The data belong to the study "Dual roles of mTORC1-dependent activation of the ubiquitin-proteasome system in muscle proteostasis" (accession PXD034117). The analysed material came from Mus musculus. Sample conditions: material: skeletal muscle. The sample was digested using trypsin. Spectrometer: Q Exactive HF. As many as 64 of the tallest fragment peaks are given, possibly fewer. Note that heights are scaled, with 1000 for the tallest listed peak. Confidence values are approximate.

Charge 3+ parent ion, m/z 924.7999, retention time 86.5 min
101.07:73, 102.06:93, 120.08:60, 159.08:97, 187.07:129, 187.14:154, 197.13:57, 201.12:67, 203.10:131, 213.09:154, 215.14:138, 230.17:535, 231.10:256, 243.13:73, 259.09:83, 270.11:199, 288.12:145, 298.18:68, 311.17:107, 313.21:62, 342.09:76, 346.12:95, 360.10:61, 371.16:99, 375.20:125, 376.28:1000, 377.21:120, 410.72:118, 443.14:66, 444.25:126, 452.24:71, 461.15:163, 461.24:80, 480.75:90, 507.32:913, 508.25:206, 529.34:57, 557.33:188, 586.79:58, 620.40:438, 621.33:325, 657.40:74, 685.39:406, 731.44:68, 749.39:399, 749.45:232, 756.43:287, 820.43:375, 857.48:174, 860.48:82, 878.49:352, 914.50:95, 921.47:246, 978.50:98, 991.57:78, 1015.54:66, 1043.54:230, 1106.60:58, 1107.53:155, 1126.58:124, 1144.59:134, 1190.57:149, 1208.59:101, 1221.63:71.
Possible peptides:
1. (tmt)-M(ox)MLQATGETITEDDIEELMK(tmt) | 95%
Formula: C111[13C]8H200N24[15N]2O42S3
Theoretical neutral mass: 2771.3685 Da
Precursor error: +3.4 ppm
Backbone bonds with an ion: 17 of 19
Protein's organism: Mus musculus
Precursor neutral mass: 2771.378 Da
Order taken from the database: I10-E12
Labelled peaks:
* 101.07 = Imm-Q
* 102.06 = Imm-E
* 159.08 = TG internal
* 187.07 = GE internal
* 187.14 = TI-CO internal
* 197.13 = TI-H2O internal
* 203.10 = ET-CO internal
* 213.09 = ET-H2O internal
* 215.14 = TI internal
* 230.17 = tag ion
* 231.10 = ET internal
* 243.13 = IE internal
* 259.09 = EE internal
* 270.11 = TGE-H2O internal
* 288.12 = TGE internal
* 342.09 = EDD-H2O internal
* 346.12 = TED internal
* 360.10 = EDD internal
* 376.28 = y1
* 377.21 = b1
* 444.25 = b2-CH4SO
* 461.15 = TEDD internal
* 507.32 = y2
* 508.25 = b2
* 557.33 = b3-CH4SO
* 620.40 = y3
* 621.33 = b3
* 685.39 = b4-CH4SO
* 731.44 = y4-H2O
* 749.39 = b4
* 749.45 = y4
* 756.43 = b5-CH4SO
* 820.43 = b5
* 857.48 = b6-CH4SO
* 860.48 = y5-H2O
* 878.49 = y5
* 914.50 = b7-CH4SO
* 921.47 = b6
* 978.50 = b7
* 991.57 = y6
* 1043.54 = b8-CH4SO
* 1106.60 = y7
* 1107.53 = b8
* 1144.59 = b9-CH4SO
* 1190.57 = b9-H2O
* 1208.59 = b9
* 1221.63 = y8